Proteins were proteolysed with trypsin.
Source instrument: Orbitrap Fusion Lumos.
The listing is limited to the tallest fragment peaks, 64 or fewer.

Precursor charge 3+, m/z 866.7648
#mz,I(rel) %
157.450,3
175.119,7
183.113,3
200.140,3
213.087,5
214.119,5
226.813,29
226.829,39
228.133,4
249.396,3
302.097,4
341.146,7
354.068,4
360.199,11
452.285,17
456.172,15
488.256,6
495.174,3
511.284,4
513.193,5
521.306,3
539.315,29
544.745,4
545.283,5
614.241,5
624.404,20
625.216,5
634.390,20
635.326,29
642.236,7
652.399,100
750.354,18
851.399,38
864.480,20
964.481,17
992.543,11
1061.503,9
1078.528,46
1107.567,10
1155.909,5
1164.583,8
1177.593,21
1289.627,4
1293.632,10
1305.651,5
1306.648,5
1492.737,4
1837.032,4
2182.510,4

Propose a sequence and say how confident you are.
[TMTpro]-FSLPDQDGEQVNLTDFQGQR - very high, 99%

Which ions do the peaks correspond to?
175.119 y1 | 200.140 int QV-CO | 213.087 int PD | 214.119 int VN | 228.133 int QV | 302.097 int DGE | 341.146 int PDQ | 360.199 y3 | 452.285 b1 | 456.172 int PDQD | 488.256 y4 | 513.193 int PDQDG | 521.306 b2-H2O | 539.315 b2 | 624.404 a3 | 634.390 b3-H2O | 635.326 y5 | 642.236 int PDQDGE | 652.399 b3 | 750.354 y6 | 851.399 y7 | 864.480 b5 | 964.481 y8 | 992.543 b6 | 1061.503 y9-NH3 | 1078.528 y9 | 1107.567 b7 | 1164.583 b8 | 1177.593 y10 | 1293.632 b9 | 1305.651 y11 | 1306.648 y11 13C